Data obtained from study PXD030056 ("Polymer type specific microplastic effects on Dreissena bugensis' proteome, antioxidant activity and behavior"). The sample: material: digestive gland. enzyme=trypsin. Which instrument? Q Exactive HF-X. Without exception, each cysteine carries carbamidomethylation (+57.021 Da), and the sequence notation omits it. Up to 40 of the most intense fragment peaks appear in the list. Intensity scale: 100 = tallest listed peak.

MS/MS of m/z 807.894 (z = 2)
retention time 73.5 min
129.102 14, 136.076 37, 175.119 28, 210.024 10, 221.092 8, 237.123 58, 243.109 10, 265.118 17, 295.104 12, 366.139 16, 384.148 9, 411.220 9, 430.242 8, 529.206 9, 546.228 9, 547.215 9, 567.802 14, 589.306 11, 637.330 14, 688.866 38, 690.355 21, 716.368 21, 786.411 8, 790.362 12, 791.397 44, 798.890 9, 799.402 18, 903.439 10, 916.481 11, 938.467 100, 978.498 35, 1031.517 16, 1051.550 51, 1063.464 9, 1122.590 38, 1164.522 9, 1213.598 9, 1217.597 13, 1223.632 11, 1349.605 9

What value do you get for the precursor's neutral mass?
A neutral mass of 1613.773 Da follows from (m/z − 1.00728) × 2.

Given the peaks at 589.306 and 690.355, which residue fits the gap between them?
The residue mass of threonine (T) is 101.048, which matches the gap of 101.049.

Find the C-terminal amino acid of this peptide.
That is arginine (R).

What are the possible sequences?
{"YGNGTAIFTTNGATAR": "very high, 99%"}

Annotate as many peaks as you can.
136.076: immonium Y, 175.119: y1, 221.092: b2, 243.109: internal NGA, 546.228: b6-H2O, 547.215: b6-NH3, 589.306: y6, 690.355: y7, 791.397: y8, 798.890: prec-H2O++, 938.467: y9, 1051.550: y10, 1122.590: y11, 1223.632: y12
Likely interfering peptide: TYGQTCLDYTYTK (2+), giving 265.118: b2, 411.220: y3, 790.362: y6, 903.439: y7, 1164.522: y9, 1349.605: y11